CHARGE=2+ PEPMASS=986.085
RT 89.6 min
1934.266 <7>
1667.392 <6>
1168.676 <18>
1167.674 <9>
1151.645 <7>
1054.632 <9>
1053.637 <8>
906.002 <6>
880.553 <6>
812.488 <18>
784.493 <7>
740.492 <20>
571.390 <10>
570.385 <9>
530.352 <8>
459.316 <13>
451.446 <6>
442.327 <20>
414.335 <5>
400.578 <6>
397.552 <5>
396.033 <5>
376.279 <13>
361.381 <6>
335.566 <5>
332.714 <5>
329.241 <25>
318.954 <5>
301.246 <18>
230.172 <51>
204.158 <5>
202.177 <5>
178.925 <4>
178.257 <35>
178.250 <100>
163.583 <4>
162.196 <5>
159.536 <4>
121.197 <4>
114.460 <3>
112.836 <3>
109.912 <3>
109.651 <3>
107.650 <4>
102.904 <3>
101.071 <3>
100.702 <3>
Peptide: (+229.16)-VIQQNLQNPLAM(+15.99)K(+229.16), 0.99
Modifications: a TMT 6/10/11-plex tag on the N-terminus, oxidation on M12 and a TMT 6/10/11-plex tag on K13
Chemical formula: C81[13C]8H153N21[15N]2O24S
Calculated monoisotopic mass: 1970.1389 Da
Share of listed intensity explained: 45%
Bonds covered: 7 of 12
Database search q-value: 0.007
From protein: Chaperone protein ClpB (clpB, B8FXB9)
Protein's organism: Desulfitobacterium hafniense
Observed mass: 1970.155 Da
Residues whose order the peaks leave open: Q4-N5, L6-Q7, P9-M12
Marked peaks:
- imm. Q, 101.071
- tag ion, 230.172
- a_1, 301.246
- b_1, 329.241
- y_1, 376.279
- a_2, 414.335
- b_2, 442.327
- y_2-64, 459.316
- y_3-64, 530.352
- b_3, 570.385
- y_5-64, 740.492
- a_5, 784.493
- b_5, 812.488
- b_7, 1053.637
- b_7 M+1, 1054.632
- b_8, 1167.674

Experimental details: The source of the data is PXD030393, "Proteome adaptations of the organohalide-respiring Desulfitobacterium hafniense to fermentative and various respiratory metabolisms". Sample from Desulfitobacterium hafniense DCB-2. Conditions of this sample: strain: DCB-2; material: cells; extract: OFF-Gel peptide fraction; fraction: 12. Protease: trypsin. For these measurements the instrument was Orbitrap Fusion Lumos and fragmentation was done by HCD.